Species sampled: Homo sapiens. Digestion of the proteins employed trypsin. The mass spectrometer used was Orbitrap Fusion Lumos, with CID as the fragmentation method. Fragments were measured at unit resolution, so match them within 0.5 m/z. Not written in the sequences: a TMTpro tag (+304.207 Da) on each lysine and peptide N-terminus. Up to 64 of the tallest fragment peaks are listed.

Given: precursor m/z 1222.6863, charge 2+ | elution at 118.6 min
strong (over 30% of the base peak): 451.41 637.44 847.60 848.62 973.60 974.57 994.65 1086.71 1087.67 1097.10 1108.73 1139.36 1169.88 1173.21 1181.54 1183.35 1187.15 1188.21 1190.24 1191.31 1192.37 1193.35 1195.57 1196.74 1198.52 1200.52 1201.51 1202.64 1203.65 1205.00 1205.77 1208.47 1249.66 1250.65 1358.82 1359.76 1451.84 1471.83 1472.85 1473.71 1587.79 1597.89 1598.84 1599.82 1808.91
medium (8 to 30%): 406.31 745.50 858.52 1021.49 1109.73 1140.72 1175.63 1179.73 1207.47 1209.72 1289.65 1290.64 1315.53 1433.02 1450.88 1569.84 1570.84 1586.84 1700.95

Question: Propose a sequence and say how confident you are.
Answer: TPEIIDLYSNFPIGEK (confidence 90%)

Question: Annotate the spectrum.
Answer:
mz,ion
406.31,b1
451.41,y1
637.44,y3
745.50,b4
847.60,y5
848.62,y5 isotope
858.52,b5
973.60,b6
974.57,b6 isotope
994.65,y6
1086.71,b7
1108.73,y7
1109.73,y7 isotope
1195.57,y8
1249.66,b8
1358.82,y9
1450.88,b10
1471.83,y10
1569.84,y11-NH3 or a11
1586.84,y11
1597.89,b11

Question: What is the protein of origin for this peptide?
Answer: Cyclin-G-associated kinase (GAK, O14976), residues 228 to 243.

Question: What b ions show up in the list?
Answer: b1, b4, b5, b6, b7, b8, b10 and b11.

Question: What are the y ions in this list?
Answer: y1, y3, y5, y6, y7, y8, y9, y10 and y11.

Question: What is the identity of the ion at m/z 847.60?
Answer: m/z 847.60 is labelled y5, which refers to the last 5 residues (PIGEK), charge 1+.